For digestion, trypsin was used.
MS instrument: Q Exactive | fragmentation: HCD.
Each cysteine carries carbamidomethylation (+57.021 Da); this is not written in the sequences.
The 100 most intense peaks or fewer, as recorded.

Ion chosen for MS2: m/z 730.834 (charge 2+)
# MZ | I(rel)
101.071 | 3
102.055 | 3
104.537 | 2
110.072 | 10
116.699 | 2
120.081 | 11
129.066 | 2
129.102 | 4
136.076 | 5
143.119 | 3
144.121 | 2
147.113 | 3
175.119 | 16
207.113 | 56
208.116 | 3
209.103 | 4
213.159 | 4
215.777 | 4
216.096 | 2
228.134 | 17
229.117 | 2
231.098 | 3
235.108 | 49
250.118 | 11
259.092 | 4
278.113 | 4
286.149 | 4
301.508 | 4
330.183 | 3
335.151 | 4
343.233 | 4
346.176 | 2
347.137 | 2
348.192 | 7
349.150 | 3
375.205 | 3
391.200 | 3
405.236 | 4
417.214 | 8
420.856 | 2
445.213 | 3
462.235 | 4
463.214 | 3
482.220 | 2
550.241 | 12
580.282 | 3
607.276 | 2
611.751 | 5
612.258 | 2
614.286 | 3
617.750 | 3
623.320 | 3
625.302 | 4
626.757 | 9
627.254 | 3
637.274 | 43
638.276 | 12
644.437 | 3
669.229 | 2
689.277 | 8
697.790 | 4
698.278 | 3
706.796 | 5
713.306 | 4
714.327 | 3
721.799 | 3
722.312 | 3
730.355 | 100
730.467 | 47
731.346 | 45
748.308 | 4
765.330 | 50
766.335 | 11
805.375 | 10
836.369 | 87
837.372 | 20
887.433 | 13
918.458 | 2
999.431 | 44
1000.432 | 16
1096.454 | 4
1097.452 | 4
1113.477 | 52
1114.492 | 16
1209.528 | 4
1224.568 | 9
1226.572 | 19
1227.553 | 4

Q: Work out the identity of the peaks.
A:
y1 175.12
y2 335.15
y3 463.21
y4 550.24
y5 637.27
y6 765.33
y7 836.37
y8 999.43
y9 1113.48
b2 235.11
b3 348.19
b4 462.24
b5 625.30
y6-NH3 748.31
y9-NH3 1096.45
y10-NH3 1209.53
b3-H2O 330.18
b4-NH3 445.21
a2 207.11
int. QS 216.10
int. LN 228.13
int. NY-CO 250.12
int. NY 278.11
int. NYA 349.15
int. FLN 375.21
int. LNY 391.20
immonium Q 101.07
immonium F 120.08
immonium Y 136.08
a2 M+1 208.12
y5 M+1 638.28
y6 M+1 766.34
y7 M+1 837.37
y8 M+1 1000.43
y9-NH3 M+1 1097.45

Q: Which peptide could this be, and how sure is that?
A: SFLNYAQSSQCR (99%)

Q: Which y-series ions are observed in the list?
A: y1, y2, y3, y4, y5, y6, y7, y8 and y9.

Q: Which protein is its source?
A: Protein MEMO1 (memo1, Q803S3, Danio rerio), residues 269 to 280; number of other genes with the same peptide: 8.

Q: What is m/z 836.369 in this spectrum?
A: The identity of the m/z 836.369 peak is y7: the last 7 residues (AQSSQCR), charge 1+.

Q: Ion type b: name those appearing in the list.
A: b2, b3, b4 and b5.